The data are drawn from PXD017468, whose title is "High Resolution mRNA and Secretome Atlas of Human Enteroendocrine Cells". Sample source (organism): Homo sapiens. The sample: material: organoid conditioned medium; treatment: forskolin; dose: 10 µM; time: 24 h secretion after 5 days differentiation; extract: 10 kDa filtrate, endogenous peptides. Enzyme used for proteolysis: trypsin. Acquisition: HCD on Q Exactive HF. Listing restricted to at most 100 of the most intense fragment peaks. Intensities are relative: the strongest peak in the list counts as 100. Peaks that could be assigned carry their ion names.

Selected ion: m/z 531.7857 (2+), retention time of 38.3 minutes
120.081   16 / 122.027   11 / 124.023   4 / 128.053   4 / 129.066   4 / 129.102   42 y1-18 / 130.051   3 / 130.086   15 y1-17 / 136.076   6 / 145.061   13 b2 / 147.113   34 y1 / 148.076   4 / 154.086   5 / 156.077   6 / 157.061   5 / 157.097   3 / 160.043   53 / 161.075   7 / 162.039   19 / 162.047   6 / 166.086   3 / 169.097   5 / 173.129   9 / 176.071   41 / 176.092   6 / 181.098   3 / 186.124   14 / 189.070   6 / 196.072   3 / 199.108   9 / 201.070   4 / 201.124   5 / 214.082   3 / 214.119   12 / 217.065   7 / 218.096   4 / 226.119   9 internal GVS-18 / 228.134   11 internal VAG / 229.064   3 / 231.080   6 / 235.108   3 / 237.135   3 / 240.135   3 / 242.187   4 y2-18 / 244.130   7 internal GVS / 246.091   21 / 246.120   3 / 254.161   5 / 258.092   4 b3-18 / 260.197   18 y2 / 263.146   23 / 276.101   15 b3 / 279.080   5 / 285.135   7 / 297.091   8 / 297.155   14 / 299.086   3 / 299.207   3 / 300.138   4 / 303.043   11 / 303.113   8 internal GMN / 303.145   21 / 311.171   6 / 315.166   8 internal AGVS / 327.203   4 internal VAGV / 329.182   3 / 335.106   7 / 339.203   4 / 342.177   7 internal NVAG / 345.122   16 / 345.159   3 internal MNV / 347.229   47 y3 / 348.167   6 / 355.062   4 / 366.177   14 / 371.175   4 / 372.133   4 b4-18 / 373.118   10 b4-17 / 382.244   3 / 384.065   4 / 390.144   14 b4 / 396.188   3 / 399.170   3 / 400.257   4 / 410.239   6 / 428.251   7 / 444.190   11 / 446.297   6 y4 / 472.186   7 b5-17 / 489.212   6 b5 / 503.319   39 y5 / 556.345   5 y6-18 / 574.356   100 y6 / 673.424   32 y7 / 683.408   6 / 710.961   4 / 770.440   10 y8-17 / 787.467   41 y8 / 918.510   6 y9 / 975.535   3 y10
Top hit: SGMNVAGVSLK, probability 99%
Chemical formula: C44H79N13O15S; Calculated monoisotopic mass: 1061.5539 Da; Precursor error: +2.7 ppm; Matched intensity: 49%; Bonds covered: 10 of 10; Source protein: L-lactate dehydrogenase A chain (LDHA, P00338); Position in protein: 202-212; Observed mass: 1061.557 Da